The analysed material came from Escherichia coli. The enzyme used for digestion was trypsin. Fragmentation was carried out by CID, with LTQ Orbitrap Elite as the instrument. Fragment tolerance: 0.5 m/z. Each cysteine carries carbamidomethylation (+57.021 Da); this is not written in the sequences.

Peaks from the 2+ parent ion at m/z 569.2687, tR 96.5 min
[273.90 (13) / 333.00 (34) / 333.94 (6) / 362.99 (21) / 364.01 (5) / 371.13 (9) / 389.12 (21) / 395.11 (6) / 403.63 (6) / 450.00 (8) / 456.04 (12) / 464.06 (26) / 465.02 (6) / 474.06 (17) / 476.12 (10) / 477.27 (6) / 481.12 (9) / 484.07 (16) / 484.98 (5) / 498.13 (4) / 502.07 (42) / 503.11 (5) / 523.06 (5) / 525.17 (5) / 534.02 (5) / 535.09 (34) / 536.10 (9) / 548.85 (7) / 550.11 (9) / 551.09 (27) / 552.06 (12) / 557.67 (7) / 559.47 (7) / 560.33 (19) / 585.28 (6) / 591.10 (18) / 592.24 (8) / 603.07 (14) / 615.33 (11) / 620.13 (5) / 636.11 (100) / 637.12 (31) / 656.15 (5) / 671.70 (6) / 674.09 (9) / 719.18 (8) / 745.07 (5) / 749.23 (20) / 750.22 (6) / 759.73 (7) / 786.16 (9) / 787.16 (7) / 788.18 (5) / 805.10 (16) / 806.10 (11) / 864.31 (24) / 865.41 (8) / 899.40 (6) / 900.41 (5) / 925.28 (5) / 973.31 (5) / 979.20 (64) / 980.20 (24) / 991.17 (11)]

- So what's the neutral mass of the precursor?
  Subtract 1.00728 from the m/z and multiply the result by 2: 1136.523 Da.

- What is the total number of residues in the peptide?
  10 residues long.

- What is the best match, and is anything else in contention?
  SADDITAMWK
Match confidence: 0.99
Not ruled out: nothing close

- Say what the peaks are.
  333.00	y2 +WK
464.06	y3 +M
535.09	y4 +A
636.11	y5 +T
749.23	y6 +I
864.31	y7 +D
979.20	y8 +D
273.90	b3 +SAD
502.07	b5 +DI
603.07	b6 +T
674.09	b7 +A
805.10	b8 +M
991.17	b9 +W
484.07	b5-H2O
656.15	b7-H2O
973.31	b9-H2O
474.06	a5
560.33	prec-H2O 2+
465.02	y3 iso1
484.98	b5-H2O iso1
503.11	b5 iso1
536.10	y4 iso1
637.12	y5 iso1
750.22	y6 iso1
806.10	b8 iso1
865.41	y7 iso1
980.20	y8 iso1

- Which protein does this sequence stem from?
  Thiosulfate sulfurtransferase YnjE (ynjE, P78067), residues 362 to 371.

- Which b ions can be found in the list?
  b3, b5, b6, b7, b8 and b9.

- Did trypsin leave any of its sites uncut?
  Missed sites: 0.

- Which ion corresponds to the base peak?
  Assignment for m/z 636.11: y5, i.e. the last 5 residues (TAMWK), charge 1+.